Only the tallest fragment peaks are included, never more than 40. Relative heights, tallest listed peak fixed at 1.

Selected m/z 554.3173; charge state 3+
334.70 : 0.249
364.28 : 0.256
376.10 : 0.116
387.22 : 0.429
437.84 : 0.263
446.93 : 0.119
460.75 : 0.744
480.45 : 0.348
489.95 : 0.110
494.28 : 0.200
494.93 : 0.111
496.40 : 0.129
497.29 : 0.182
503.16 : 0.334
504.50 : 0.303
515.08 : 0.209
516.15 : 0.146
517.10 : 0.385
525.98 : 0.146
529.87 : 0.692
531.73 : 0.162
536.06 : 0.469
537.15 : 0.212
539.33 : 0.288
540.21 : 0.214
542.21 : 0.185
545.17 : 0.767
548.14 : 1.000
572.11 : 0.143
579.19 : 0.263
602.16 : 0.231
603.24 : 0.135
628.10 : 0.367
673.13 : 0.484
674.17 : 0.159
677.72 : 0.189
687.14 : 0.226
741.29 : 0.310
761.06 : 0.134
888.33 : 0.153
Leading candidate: [TMT6plex]-YHDQFIINLIR (very strong)
Modified residues: a TMT 6/10/11-plex tag on the N-terminus; Chemical formula: C75[13C]4H122N19[15N]O19; Error: +0.1 ppm; Matched intensity: 39%; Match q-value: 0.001; Measured neutral mass: 1659.930 Da
Fragment matches:
334.70 : 0.249 ?
364.28 : 0.256 ?
376.10 : 0.116 ?
387.22 : 0.429 b4 2+
437.84 : 0.263 ?
446.93 : 0.119 ?
460.75 : 0.744 b5 2+
480.45 : 0.348 ?
489.95 : 0.110 ?
494.28 : 0.200 ?
494.93 : 0.111 ?
496.40 : 0.129 ?
497.29 : 0.182 ?
503.16 : 0.334 ?
504.50 : 0.303 ?
515.08 : 0.209 y4
516.15 : 0.146 ?
517.10 : 0.385 b6 2+
525.98 : 0.146 ?
529.87 : 0.692 b2
531.73 : 0.162 ?
536.06 : 0.469 ?
537.15 : 0.212 ?
539.33 : 0.288 ?
540.21 : 0.214 ?
542.21 : 0.185 ?
545.17 : 0.767 ?
548.14 : 1.000 precursor-H2O 3+
572.11 : 0.143 ?
579.19 : 0.263 ?
602.16 : 0.231 ?
603.24 : 0.135 ?
628.10 : 0.367 y5
673.13 : 0.484 ?
674.17 : 0.159 ?
677.72 : 0.189 ?
687.14 : 0.226 b9 2+
741.29 : 0.310 y6
761.06 : 0.134 ?
888.33 : 0.153 y7

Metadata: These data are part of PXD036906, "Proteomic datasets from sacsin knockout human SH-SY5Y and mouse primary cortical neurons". The biological source of the sample is Mus musculus. Digest: trypsin. Which fragmentation method? CID. Fragment m/z values are accurate only to about 0.5.